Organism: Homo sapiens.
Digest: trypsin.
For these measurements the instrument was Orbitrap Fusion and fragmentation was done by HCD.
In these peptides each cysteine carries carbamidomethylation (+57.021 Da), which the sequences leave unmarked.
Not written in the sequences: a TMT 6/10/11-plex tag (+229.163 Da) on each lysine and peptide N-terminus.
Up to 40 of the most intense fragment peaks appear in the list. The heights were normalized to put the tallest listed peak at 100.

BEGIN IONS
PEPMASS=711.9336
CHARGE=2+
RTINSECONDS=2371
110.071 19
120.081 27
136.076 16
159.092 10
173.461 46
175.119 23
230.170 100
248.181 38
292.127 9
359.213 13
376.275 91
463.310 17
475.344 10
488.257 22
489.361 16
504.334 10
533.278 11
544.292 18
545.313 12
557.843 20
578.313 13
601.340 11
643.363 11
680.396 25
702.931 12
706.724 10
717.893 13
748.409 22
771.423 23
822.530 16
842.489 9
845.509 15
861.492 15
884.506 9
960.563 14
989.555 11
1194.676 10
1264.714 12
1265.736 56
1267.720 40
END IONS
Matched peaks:
- 376.275: y1 +K
- 463.310: y2 +S
- 822.530: y5 +FIV
- 359.213: b1 +E
- 488.257: b2 +E
- 601.340: b3 +L
- 748.409: b4 +F
- 861.492: b5 +I
- 960.563: b6 +V
- 702.931: p-H2O(2+)
- 120.081: Imm-F
- 230.170: tag ion
Best hit: EELFIVSK - firm, 99%
Mods: only the fixed ones
Calculated monoisotopic mass: 1421.8536 Da
Precursor mass error: -0.6 ppm
Share of listed intensity explained: 41%
Source protein: Aldo-keto reductase family 1 member B1 (AKR1B1, P15121)
Position in protein: 71-78